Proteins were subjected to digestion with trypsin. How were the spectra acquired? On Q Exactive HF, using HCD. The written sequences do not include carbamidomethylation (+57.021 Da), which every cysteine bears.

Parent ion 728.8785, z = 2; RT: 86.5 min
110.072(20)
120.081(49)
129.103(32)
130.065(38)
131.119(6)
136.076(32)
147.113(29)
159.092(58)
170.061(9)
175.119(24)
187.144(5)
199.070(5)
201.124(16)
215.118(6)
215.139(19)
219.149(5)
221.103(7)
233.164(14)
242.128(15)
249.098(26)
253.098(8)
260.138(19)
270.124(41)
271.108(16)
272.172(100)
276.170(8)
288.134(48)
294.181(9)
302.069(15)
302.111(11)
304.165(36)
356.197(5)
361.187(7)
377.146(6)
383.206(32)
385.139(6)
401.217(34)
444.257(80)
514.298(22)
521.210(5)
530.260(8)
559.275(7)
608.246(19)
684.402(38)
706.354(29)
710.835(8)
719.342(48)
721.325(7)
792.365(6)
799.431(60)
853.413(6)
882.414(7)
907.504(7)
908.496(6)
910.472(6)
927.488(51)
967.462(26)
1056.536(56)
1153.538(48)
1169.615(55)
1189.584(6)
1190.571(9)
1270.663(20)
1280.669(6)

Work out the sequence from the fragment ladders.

For the precursor at m/z 728.8785 in charge state 2+, the neutral mass is 1455.742 Da.

y ladder, starting at 19.018 for water plus a proton, read from the C-terminus:
y1 175.119: +156.101 = R
y2 272.172: +97.053 = P
y4 514.298: +242.126 = a gap that could be E + L/I, or K + N
y6 684.402: +170.104 = a gap that could be A + V, or G + L/I
y7 799.431: +115.029 = a gap consistent with D
y8 927.488: +128.057 = Q
y10 1169.615: +242.127 = a gap that could be E + L/I, or K + N
y11 1270.663: +101.048 = T
Remainder from the last y ion to MH+: 186.09 = W

b ions in order from the N-terminus, measured from a proton (1.007):
b2 288.134: +287.127 = a gap that could be M + R, or T + W
b3 401.217: +113.083 = L/I
b4 530.260: +129.043 = E
b? 1056.536: +526.276 = a gap (residues unknown)
MH+ - H2O - last b ion: 382.20 = a gap (residues unknown)

b 1056.536 plus y 514.298 differs from the neutral mass plus two protons by 113.08 = L/I
b 1056.536 plus y 272.172 differs from the neutral mass plus two protons by 129.05 = E

Combined: WTLEQ[115.029 Da][170.104 Da]LEPR. These steps give only the mass of each gap. Read L as L or I.

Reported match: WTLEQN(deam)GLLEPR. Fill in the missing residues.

115.029: N(deam), 115.027 by calculation
170.104: GL, 170.106 by calculation
The whole peptide comes to 1455.736 Da, against 1455.742 measured.

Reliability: 99%
Labelled peaks: imm W (159.092), y1+ (175.119), internal TL-CO (187.144), internal TL (215.139), a2+ (260.138), b2-H2O+ (270.124), y2+ (272.172), b2+ (288.134), b3-H2O+ (383.206), b3+ (401.217), y4+ (514.298), b4+ (530.260), y6+ (684.402), y7+ (799.431), y8+ (927.488), b9+ (1056.536), y10+ (1169.615), y11+ (1270.663)